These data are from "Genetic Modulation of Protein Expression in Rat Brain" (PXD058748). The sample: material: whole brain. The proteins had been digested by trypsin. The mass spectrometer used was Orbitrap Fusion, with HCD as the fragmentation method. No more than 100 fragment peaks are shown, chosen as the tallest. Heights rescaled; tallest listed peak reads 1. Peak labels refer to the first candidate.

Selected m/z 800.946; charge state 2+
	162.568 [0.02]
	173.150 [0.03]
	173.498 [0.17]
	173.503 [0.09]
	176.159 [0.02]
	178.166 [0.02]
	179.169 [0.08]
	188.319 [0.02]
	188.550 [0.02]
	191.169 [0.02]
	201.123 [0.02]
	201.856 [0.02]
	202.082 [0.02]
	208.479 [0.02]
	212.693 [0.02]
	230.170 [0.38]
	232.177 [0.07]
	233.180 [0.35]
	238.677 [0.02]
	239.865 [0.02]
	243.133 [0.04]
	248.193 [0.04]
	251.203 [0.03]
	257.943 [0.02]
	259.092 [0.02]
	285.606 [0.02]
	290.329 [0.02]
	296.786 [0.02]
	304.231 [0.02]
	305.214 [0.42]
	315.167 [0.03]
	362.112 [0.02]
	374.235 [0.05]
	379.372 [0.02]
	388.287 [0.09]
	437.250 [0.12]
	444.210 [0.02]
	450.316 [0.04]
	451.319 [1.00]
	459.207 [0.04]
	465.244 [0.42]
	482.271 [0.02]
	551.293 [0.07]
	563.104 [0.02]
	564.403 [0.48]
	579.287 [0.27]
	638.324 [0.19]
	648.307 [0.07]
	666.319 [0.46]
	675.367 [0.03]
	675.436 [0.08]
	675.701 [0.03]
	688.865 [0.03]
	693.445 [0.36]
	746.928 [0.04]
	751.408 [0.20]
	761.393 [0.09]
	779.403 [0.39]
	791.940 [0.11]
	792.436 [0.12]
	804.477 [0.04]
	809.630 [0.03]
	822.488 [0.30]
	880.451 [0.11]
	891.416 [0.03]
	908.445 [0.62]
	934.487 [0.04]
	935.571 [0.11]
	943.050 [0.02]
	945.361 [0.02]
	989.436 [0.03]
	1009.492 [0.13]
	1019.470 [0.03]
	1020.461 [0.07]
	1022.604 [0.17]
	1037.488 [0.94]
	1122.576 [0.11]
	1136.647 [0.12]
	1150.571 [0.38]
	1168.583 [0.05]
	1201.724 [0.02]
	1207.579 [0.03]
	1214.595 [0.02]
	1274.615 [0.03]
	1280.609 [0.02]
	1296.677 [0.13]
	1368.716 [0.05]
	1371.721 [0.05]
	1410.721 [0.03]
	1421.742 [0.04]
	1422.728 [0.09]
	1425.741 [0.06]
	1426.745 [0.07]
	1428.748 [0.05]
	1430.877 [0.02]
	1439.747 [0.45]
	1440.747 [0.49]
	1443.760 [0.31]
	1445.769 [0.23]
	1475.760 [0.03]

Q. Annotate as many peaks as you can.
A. int. SL 201.123 | int. NS 202.082 | int. LE 243.133 | int. EE 259.092 | intact tag 305.214 | int. NSL 315.167 | a1 437.250 | int. NSLE 444.210 | y1 451.319 | int. SLEE 459.207 | b1 465.244 | a2 551.293 | y2 564.403 | b2 579.287 | a3 638.324 | b3-H2O 648.307 | b3 666.319 | y3-H2O 675.436 | y3 693.445 | a4 751.408 | b4-H2O 761.393 | b4 779.403 | parent-H2O²⁺ 791.940 | parent-NH3²⁺ 792.436 | y4-H2O 804.477 | y4 822.488 | a5 880.451 | b5-NH3 891.416 | b5 908.445 | y5 935.571 | a6 1009.492 | b6-H2O 1019.470 | b6-NH3 1020.461 | y6 1022.604 | b6 1037.488 | a7 1122.576 | y7 1136.647 | b7 1150.571

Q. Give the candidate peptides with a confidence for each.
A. (tmtpro)-C(cam)NSLEEIK(tmtpro) 99%

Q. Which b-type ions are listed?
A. b1, b2, b3, b4, b5, b6 and b7.

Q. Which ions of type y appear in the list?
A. y1, y2, y3, y4, y5, y6 and y7.